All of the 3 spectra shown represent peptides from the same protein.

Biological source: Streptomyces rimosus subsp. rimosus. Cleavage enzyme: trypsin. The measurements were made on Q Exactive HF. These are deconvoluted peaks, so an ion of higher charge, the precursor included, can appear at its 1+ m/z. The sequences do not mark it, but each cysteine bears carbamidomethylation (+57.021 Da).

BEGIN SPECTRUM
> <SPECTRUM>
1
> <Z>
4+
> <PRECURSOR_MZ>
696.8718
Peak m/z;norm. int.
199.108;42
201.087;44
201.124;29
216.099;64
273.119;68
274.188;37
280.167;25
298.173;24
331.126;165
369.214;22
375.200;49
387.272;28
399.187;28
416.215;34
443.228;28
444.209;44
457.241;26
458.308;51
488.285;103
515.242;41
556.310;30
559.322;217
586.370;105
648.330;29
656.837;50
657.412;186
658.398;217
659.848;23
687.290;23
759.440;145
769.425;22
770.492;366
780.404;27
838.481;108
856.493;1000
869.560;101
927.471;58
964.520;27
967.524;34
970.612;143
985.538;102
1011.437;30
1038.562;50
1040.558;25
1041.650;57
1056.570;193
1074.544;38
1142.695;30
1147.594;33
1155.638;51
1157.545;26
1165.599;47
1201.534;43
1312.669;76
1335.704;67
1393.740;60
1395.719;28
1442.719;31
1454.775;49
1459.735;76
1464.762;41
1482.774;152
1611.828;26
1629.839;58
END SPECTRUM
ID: AVSGQIATLGHVSNFFVAEPTVALAER, probability 99%
Ion assignments:
y3	375.200
y4	488.285
y5	559.322
y5^2+	280.167
y6	658.398
y7	759.440
y8	856.493
y9	985.538
y10	1056.570
y11	1155.638
b5	443.228
b6	556.310
b14	1335.704
b15	1482.774
b16	1629.839
y8-H2O	838.481
y9-H2O	967.524
y10-H2O	1038.562
b14-NH3^2+	659.848
b15-H2O	1464.762
b16-H2O	1611.828
a15	1454.775
internal-PT	199.108
internal-AE	201.087
internal-TV	201.124
internal-SGQ	273.119
internal-PTVA	369.214
internal-AEPT	399.187

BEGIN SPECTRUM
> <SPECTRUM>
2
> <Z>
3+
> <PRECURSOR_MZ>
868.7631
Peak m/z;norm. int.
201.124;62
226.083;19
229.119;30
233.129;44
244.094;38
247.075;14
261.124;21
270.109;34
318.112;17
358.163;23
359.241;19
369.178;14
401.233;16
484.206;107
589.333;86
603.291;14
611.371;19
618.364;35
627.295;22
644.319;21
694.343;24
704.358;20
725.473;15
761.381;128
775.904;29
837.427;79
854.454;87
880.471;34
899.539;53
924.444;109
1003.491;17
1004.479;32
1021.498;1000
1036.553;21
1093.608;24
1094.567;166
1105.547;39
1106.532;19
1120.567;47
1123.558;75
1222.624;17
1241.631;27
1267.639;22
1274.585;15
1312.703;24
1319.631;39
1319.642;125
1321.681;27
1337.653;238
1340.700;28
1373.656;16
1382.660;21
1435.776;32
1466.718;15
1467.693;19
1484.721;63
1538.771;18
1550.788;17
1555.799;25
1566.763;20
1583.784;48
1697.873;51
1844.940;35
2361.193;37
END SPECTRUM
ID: QDPFRPLPGDVDFVPYGDTEALR, probability 99%
Ion assignments:
y3	359.241
y5	589.333
y6	704.358
y7	761.381
y8	924.444
y9	1021.498
y10	1120.567
y11	1267.639
y12	1382.660
y21	2361.193
b2	244.094
b5	644.319
b7	854.454
b10	1123.558
b11	1222.624
b12	1337.653
b13	1484.721
b14	1583.784
y9-H2O	1003.491
y9-NH3	1004.479
b2-H2O	226.083
b5-NH3	627.295
b7-NH3	837.427
b10-H2O	1105.547
b10-NH3	1106.532
b12-H2O	1319.642
b13-H2O	1466.718
b13-NH3	1467.693
b14-NH3	1566.763
a14	1555.799
internal-PY-CO	233.129
internal-PY	261.124
internal-PGD	270.109
internal-PGDV	369.178
internal-PFR	401.233
internal-PGDVD	484.206
internal-PFRPL	611.371

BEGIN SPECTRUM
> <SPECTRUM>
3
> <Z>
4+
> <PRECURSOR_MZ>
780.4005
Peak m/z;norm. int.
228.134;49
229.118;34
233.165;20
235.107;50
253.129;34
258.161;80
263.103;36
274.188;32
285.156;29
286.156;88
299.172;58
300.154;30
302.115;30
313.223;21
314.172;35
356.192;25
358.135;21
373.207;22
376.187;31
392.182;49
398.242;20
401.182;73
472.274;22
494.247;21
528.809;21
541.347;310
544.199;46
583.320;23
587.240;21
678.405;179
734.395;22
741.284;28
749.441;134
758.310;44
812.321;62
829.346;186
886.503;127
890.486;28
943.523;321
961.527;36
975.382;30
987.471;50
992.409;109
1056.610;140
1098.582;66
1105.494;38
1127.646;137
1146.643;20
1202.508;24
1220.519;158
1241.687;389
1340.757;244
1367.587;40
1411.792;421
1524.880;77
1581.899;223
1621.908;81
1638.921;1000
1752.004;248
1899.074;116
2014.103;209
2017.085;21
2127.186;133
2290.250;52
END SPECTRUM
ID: VWDADGNAYLDFLGGIAVNALGHAHPAVVR, probability 99%
Ion assignments:
y2	274.188
y5	541.347
y6	678.405
y7	749.441
y8	886.503
y9	943.523
y10	1056.610
y10^2+	528.809
y11	1127.646
y12	1241.687
y13	1340.757
y14	1411.792
y15	1524.880
y16	1581.899
y17	1638.921
y18	1752.004
y19	1899.074
y20	2014.103
y21	2127.186
y22	2290.250
b2	286.156
b3	401.182
b7	758.310
b8	829.346
b9	992.409
b10	1105.494
b11	1220.519
b12	1367.587
y17-NH3	1621.908
b7-NH3	741.284
b8-NH3	812.321
b9-NH3	975.382
b11-H2O	1202.508
a2	258.161
internal-LGG	228.134
internal-LD	229.118
internal-AY	235.107
internal-DF	263.103
internal-AVN	285.156
internal-NAL	299.172
internal-WD	302.115
internal-AVNA	356.192
internal-ADGN	358.135
internal-LDF	376.187
internal-YLD	392.182
internal-IAVN	398.242

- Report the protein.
  Acetylornithine aminotransferase (argD2, A0ABY3ZAG6).

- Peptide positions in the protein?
  VWDADGNAYLDFLGGIAVNALGHAHPAVVR (45-74), AVSGQIATLGHVSNFFVAEPTVALAER (75-101), QDPFRPLPGDVDFVPYGDTEALR (161-183).

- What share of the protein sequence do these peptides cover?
  That is 80 of 413 residues, so 19%.